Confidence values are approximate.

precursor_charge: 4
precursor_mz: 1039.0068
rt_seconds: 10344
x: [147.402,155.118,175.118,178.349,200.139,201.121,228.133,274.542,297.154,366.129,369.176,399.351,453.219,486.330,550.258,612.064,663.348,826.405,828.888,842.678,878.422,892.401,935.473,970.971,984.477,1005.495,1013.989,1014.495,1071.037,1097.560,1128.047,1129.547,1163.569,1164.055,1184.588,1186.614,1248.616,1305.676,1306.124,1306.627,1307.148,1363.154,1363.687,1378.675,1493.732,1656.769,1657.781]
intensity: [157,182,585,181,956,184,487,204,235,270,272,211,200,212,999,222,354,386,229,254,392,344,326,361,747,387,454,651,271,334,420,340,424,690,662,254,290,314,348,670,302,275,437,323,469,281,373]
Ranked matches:
1. NISYDIADLYNFIDGLADLSALVYDH(+57.02)SISAYLPYDR 90%
PTMs: carbamidomethylation on H26
Calculated mass: 4152.0004 Da
Precursor error: -0.6 ppm
Intensity explained: 66%
Protein: Enhancer of rudimentary homolog (At5g10810, Q96319)
Neutral mass: 4151.998 Da
Residues the ladder does not order: N1-I2, S3-D8, Y10-I13, G15-L16, D18-L19, S20-L22, Y24-D25, S29-A30, P33-D35
Interpreted peaks: y1 +R (175.118), y4 +PYD (550.258), y5 +L (663.348), y6 +Y (826.405), y8 +SA (984.477), y9 +I (1097.560), y10 +S (1184.588), y11 +H(+57.02) (1378.675), y13 +YD (1656.769), y13 2+ (828.888), y14 2+ +V (878.422), y17 2+ +SAL (1013.989), y19 2+ +DL (1128.047), y20 2+ +A (1163.569), y22 2+ +GL (1248.616), y23 2+ +D (1306.124), b2 +NI (228.133), b8 (892.401), b9 +L (1005.495), b14 (1657.781), b3-H2O (297.154), a2 (200.139), int. IS (201.121), int. SYD (366.129), y17 2+ isotope (1014.495), y23 2+ isotope (1306.627)

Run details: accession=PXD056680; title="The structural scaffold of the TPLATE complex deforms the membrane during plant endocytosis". The biological material was derived from Arabidopsis thaliana. Digestion protease: trypsin.